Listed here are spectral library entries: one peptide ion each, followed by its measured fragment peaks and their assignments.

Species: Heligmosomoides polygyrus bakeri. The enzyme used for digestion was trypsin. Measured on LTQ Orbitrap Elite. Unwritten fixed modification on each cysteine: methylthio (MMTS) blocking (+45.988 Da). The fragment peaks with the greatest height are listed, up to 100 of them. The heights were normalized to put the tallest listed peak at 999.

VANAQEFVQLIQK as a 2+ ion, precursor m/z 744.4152
101.070	97 = imm(Q)
120.079	59 = imm(F)
130.086	73 = y1-NH3
141.065	35
143.117	294 = a2
147.111	242 = y1
155.081	32
158.092	178 = AN-CO internal
169.068	36
171.112	520 = b2
175.119	36
183.084	31
186.087	349 = AN internal
197.134	37
200.105	105 = AQ internal
203.114	39
212.104	64
228.127	48
233.128	36
240.126	113
242.149	97 = QL internal
257.143	420
258.137	293
275.172	443 = y2
285.154	999 = b3
297.120	53
314.146	196 = NAQ internal
328.196	206 = a4
333.106	39
339.154	47
341.218	38 = VQL internal
356.195	500 = b4
361.100	100
368.159	101
373.219	107
375.201	65 = FVQ internal
385.183	88 = ANAQ internal
388.252	388 = y3
394.208	33
405.178	46 = QEF internal
413.202	32
422.204	39
426.176	41
439.230	31
443.190	98 = NAQE internal
446.200	48
467.226	135 = b5-NH3
474.184	36
484.254	134 = b5
488.280	93
497.200	54
501.341	347 = y4
504.247	68 = QEFV internal
514.244	79
538.274	82
557.818	166 = y9-H2O++
566.825	65 = y9++
573.267	33
585.321	31
590.266	40
596.264	97 = b6-NH3
601.370	51
607.335	44
612.357	143
615.280	39
617.333	93
629.400	436 = y5
632.299	33
644.267	42
650.851	57 = y11-NH3++
672.302	30
675.334	43
689.323	39
728.460	445 = y6
735.913	86 = p-NH3++
760.362	84 = b7
764.408	155
816.420	55
825.373	41
842.406	44 = b8-NH3
858.465	82
875.537	687 = y7
913.407	97
970.467	36 = b9-NH3
986.562	110 = y8-H2O
1004.579	899 = y8
1014.441	150
1100.575	68 = b10
1115.612	239 = y9-NH3
1127.540	40
1132.637	609 = y9
1186.656	45 = y10-NH3
1196.631	36 = b11-NH3
1203.675	309 = y10
1213.644	54 = b11
1300.690	46 = y11-NH3
1317.718	194 = y11
1388.746	50 = y12
1390.537	30
1399.723	102
Assignment confidence: 0.99

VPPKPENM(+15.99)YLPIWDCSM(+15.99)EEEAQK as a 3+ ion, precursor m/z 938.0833
130.075	58
136.075	199 = imm(Y)
147.113	143 = y1
159.091	241 = imm(W)
169.133	462 = a2
183.149	483 = LP-CO internal
197.128	601 = b2
211.144	311 = LP internal
258.145	66 = y2-NH3
267.109	59
275.171	89 = y2
302.113	56 = WD internal
323.207	195 = PPK internal
346.208	172 = y3
350.134	54
397.221	107 = PIW internal
400.198	71
405.694	76
446.716	62 = b8-NH3++
455.228	502 = b8++
462.237	57
467.226	81
473.229	132
475.251	149 = y4
478.713	62
482.746	79
487.226	256
503.755	59
504.759	95
511.770	134
512.252	254 = PIWD internal
522.763	586
528.248	136 = b9-NH3++
529.771	286
535.256	105
536.761	827 = b9++
543.769	352
547.306	65
561.302	87
570.792	88
579.305	553
584.788	175 = b10-NH3++
592.296	131
593.302	611 = b10++
604.295	113 = y5
627.829	139
634.840	63
641.829	338 = b11++
648.835	101
651.305	92
684.369	121
698.386	164
700.748	101 = y11-NH3++
709.259	237 = y11++
713.329	61 = PKPENM(+15.99) internal
733.337	127 = y6
764.328	96 = PENM(+15.99)YL internal
782.324	125 = y13-CH4SO++
791.413	77 = b13++
799.389	57
805.321	55 = y13-H2O++
814.326	999 = y13++
848.918	85 = b14++
853.087	125
870.868	98 = y14++
876.393	142
880.369	81 = y7
894.420	74
909.449	158 = b8
925.477	75
930.437	59
934.791	103
940.458	646
961.484	82
964.486	158
967.401	186 = y8
973.447	75
989.476	237
1022.527	60
1033.558	66
1052.400	61 = y9-CH4SO
1072.510	300 = b9
1086.526	215
1116.398	281 = y9
1121.599	203 = b10-CH4SO
1157.596	66 = a10
1167.415	98
1185.596	769 = b10
1231.427	453 = y10
1276.556	105 = y21-CH4SO++
1308.561	212 = y21++
1353.504	177 = y11-CH4SO
1395.734	156 = b12
1411.653	73
1417.506	598 = y11
1518.691	70
1530.590	89 = y12
1563.644	225 = y13-CH4SO
1609.635	56 = y13-H2O
1627.642	797 = y13
Assignment confidence: 0.99

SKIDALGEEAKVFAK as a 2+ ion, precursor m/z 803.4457
105.065	75
110.070	126
120.080	150 = imm(F)
126.055	63
129.101	641 = y1-H2O
131.081	285
136.075	70
147.112	211 = y1
159.079	393
171.093	123
175.119	89
186.095	193
204.108	120
209.127	63
216.122	828
218.151	160 = y2
233.149	99
242.148	114 = ALG internal
244.145	138
246.108	100
263.134	81
273.134	61
284.171	112
287.135	103
291.166	87
300.153	96 = IDA internal
311.199	150
329.218	315 = b3
333.193	116
356.158	104
365.219	301 = y3
374.166	67
428.216	86
444.242	320 = b4
515.285	273 = b5
549.268	78
587.267	127
628.365	393 = b6
639.344	114 = y12++
656.260	126
663.418	102 = y6
695.882	437 = y13++
730.395	165 = b14++
757.896	172
793.390	280
794.445	465 = p-H2O++
814.428	127 = b8
850.911	167
905.434	141
908.419	489
915.470	186
943.480	98 = b9
978.525	959 = y9
981.957	834
1017.473	999
1028.551	136
1077.540	111
1091.609	401 = y10
1125.020	326
1162.647	293 = y11
1241.658	207 = b12
1249.631	144
1277.669	554 = y12
1388.752	146 = b13
1390.755	339 = y13
Assignment confidence: 0.99

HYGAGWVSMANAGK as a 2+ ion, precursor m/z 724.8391
104.052	32 = imm(M)
110.071	620 = imm(H)
129.101	96 = y1-H2O
136.075	42 = imm(Y)
138.065	64
147.112	106 = y1
159.091	18 = imm(W)
169.126	34
173.126	20
175.118	16
183.123	14
186.109	91
197.128	32
201.123	35
204.134	293 = y2
215.139	26
221.091	36 = YG internal
226.155	29
228.113	34
239.114	32
251.099	58
254.152	58
256.113	24
273.135	729 = a2
275.171	199 = y3
282.181	50
284.143	54
301.130	999 = b2
309.127	51
311.138	31
327.176	36
340.141	64 = b3-H2O
355.195	46
358.151	96 = b3
372.191	57 = y4-NH3
389.215	188 = y4
400.253	161
420.694	52 = b8-H2O++
429.187	144 = b4
443.226	36 = y5-NH3
460.252	153 = y5
468.229	27
474.233	59
486.210	111 = b5
504.249	69
507.237	28
524.765	27
530.738	56 = b10++
547.294	30
557.271	37
575.283	56
591.294	74 = y6
623.276	70 = b12++
634.299	29
644.298	73 = a6
656.307	61 = y13++
661.299	43 = y7-NH3
672.289	144 = b6
678.325	284 = y7
689.305	23
707.323	68
715.831	273 = p-H2O++
743.362	47 = a7
760.356	34
771.358	181 = b7
777.390	182 = y8
840.375	48 = b8-H2O
849.409	69
858.389	109 = b8
935.440	36
945.428	32
948.466	29
963.470	80 = y9
971.420	41 = b9-H2O
989.429	89 = b9
1004.466	31
1020.494	205 = y10
1032.482	22
1049.523	112
1060.464	131 = b10
1091.528	103 = y11
1131.531	52 = y12-NH3
1148.551	855 = y12
1174.505	97 = b11
1217.548	29 = a12
1245.546	124 = b12
1302.561	66 = b13
1311.616	374 = y13
1320.592	37
Assignment confidence: 0.99

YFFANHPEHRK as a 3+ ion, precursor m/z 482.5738
110.070	80 = imm(H)
120.080	292 = imm(F)
129.101	63 = y1-H2O
131.081	31
136.075	825 = imm(Y)
147.084	58
159.076	24
175.119	15
183.076	28
191.117	18 = FA-CO internal
200.102	37
207.106	16
219.112	21 = FA internal
224.114	23 = NH-CO internal
235.095	16
252.109	37 = NH internal
262.140	16
267.149	43 = FF-CO internal
283.143	519 = a2
295.145	29 = FF internal
303.213	18 = y2
311.140	91 = b2
323.145	30 = ANH internal
333.688	58 = y5++
338.166	13
347.194	32
383.154	51
393.212	17 = y6-H2O++
395.188	20
399.177	12
402.217	109 = y6++
404.200	70
425.191	16
440.273	76 = y3
442.219	108
447.709	109
450.726	37 = y7-NH3++
452.697	15
459.238	100 = y7++
470.215	61 = FANH internal
474.222	44
486.247	40 = y8-NH3++
494.757	225 = y8++
500.241	21
504.244	154
538.274	53
546.267	25
550.771	16
559.780	111 = y9-NH3++
568.291	999 = y9++
573.281	14
577.779	68
589.288	33
617.283	27
633.315	64 = y10-NH3++
641.826	442 = y10++
649.344	21 = y5-NH3
660.310	41
666.368	383 = y5
685.309	39
693.380	21
696.311	16
705.357	22
708.332	11
765.301	43
803.428	48 = y6
807.376	51
819.341	17
894.410	29
917.471	26 = y7
988.504	20 = y8
Assignment confidence: 0.99